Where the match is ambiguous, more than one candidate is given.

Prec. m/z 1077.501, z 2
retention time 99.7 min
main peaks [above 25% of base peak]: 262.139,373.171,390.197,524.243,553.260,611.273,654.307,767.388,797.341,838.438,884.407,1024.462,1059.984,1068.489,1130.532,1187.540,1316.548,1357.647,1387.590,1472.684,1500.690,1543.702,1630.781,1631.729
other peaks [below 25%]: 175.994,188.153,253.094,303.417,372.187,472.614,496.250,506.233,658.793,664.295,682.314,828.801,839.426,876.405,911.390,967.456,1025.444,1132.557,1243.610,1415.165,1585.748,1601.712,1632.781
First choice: GTLDHSADNLYEALTYQDK (very high, 99%)
PTMs: none | Explained intensity: 78% | Backbone bonds with an ion: 14 of 18 | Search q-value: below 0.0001 | Neutral mass: 2152.987 Da | Residues whose order the peaks leave open: G1-D4, D18-K19
Peaks accounted for:
internal-DH 253.09
y(2) 262.14
y(3)-H2O 372.19
y(3)-NH3 373.17
y(3) 390.20
a(5) 496.25
b(5)-H2O 506.23
b(5) 524.24
y(4) 553.26
b(6) 611.27
y(5) 654.31
b(12)++ 658.79
b(7)-H2O 664.30
b(7) 682.31
y(6) 767.39
b(8) 797.34
y(7) 838.44
y(15)++ 884.41
b(9) 911.39
y(8) 967.46
b(10) 1024.46
prec-H2O++ 1068.49
y(9) 1130.53
b(11) 1187.54
y(10) 1243.61
y(11) 1357.65
b(13) 1387.59
y(12) 1472.68
b(14) 1500.69
y(13) 1543.70
y(14) 1630.78

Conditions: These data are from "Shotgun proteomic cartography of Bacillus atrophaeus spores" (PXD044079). The sample originates from Bacillus atrophaeus ATCC 9372. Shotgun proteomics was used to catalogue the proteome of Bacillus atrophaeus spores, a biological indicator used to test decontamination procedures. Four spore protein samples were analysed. Conditions of this sample: strain: ATCC 9372; material: spores; extract: SDS-PAGE single band, trypsin digest. The enzyme used for digestion was trypsin. Which instrument? Q Exactive HF.